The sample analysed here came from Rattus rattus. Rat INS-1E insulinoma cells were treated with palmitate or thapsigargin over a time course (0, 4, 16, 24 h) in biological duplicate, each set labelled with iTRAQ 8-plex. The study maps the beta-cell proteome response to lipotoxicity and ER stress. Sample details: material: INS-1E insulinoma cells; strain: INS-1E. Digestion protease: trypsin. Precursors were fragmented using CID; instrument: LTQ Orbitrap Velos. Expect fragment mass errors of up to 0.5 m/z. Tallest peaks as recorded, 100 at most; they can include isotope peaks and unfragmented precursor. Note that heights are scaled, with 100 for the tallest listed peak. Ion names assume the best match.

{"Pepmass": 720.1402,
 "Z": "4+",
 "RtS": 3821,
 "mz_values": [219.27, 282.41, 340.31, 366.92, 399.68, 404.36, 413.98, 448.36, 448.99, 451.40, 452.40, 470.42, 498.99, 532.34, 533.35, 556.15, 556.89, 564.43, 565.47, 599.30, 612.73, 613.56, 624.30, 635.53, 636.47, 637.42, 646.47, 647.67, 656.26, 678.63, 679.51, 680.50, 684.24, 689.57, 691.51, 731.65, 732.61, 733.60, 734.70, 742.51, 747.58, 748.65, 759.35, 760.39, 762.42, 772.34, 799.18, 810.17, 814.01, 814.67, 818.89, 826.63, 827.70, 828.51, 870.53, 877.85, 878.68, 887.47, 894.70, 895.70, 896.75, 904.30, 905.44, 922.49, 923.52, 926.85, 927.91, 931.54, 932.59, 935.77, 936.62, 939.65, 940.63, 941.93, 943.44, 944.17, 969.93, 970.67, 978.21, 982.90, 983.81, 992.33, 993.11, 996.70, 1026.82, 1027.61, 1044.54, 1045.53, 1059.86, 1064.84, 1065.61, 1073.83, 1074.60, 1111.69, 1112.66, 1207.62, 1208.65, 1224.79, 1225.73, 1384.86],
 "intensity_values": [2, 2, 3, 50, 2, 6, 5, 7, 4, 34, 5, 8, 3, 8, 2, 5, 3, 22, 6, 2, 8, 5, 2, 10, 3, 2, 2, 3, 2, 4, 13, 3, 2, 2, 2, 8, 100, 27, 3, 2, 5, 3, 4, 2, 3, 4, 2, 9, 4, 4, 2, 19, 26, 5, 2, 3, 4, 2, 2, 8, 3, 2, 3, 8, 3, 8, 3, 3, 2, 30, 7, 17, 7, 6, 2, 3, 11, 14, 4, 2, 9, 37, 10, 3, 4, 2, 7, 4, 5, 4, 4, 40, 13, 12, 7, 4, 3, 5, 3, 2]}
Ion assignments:
ion	m/z
y1 +K(itraq8)	451.40
y2 +L	564.43
y3 +A	635.53
y4 +P	732.61
y4^2	366.92
y5 +Y	895.70
y5^2	448.36
y10^2	747.58
y11^2 +C(cam)	827.70
y14^2 +GDL	969.93
y15^2 +I	1026.82
b1 +(itraq8)-V	404.36
b2 +Q	532.34
b3 +F	679.51
b4 +F	826.63
b5 +I	939.65
b6 +G	996.70
b7 +D	1111.69
b8 +L	1224.79
b9 +C(cam)	1384.86
b11^2 +NQ	814.01
b13^2 +QD	935.77
b14^2 +L	992.33
b15^2 +Y	1073.83
y1+i	452.40
b2+i	533.35
y2+i	565.47
y3+i	636.47
b3+i	680.50
y4+i	733.60
y5+i	896.75
b5+i	940.63
b7+i	1112.66
b8+i	1225.73
Putative peptide: (itraq8)-VQFFIGDLC(cam)NQQDLYPALK(itraq8) (confidence 99%)
Mods: an iTRAQ 8-plex tag on the N-terminus, carbamidomethylation on C9 and an iTRAQ 8-plex tag on K19 | Elemental formula: C118[13C]14H205N31[15N]2O36S | Theoretical neutral mass: 2876.5356 Da | Intensity explained: 67% | From protein: Sterol-4-alpha-carboxylate 3-dehydrogenase, decarboxylating (Nsdhl, Q5PPL3) | Position in protein: 67-85 | Stretches of unproven order: N10-Q11, Q12-D13